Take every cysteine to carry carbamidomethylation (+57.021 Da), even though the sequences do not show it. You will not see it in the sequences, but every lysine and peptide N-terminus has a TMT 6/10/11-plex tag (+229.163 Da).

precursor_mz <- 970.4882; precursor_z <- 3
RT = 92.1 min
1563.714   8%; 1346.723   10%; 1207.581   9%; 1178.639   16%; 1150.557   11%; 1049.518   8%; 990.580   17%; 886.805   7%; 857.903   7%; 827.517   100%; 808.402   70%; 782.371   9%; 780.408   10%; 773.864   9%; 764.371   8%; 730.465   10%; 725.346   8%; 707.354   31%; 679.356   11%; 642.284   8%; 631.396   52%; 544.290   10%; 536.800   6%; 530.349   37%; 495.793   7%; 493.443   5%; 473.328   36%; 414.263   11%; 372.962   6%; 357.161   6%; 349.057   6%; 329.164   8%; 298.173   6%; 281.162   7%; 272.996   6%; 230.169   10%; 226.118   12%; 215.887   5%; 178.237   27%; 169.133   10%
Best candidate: EQGYTPSGTGNQNPAGMYPVTGPK
Probability correct: 0.99
Other candidates: none close
Mods: only the fixed ones | Formula: C121[13C]8H199N31[15N]2O41S | Matched intensity: 77% | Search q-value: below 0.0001 | Protein match: LIM zinc-binding domain-containing protein (LPP, A0ABI8AAJ6) | Residues: 354-377
Explained peaks:
y_2 473.328
y_3 530.349
y_4 631.396
y_5 730.465
y_6 827.517
y_6++ 414.263
y_7 990.580
y_7++ 495.793
y_9 1178.639
y_11 1346.723
b_3 544.290
b_4 707.354
b_5 808.402
b_9 1150.557
b_10 1207.581
b_13 1563.714
a_4 679.356
a_5 780.408
internal PAG 226.118
internal PVT 298.173
internal PAGM 357.161
tag ion 230.169

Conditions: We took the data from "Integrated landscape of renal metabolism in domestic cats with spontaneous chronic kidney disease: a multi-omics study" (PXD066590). Biological source: Felis catus. Sample conditions: material: kidney cortex. Peptides were generated by digestion with trypsin. The spectra were recorded on Orbitrap Fusion Lumos.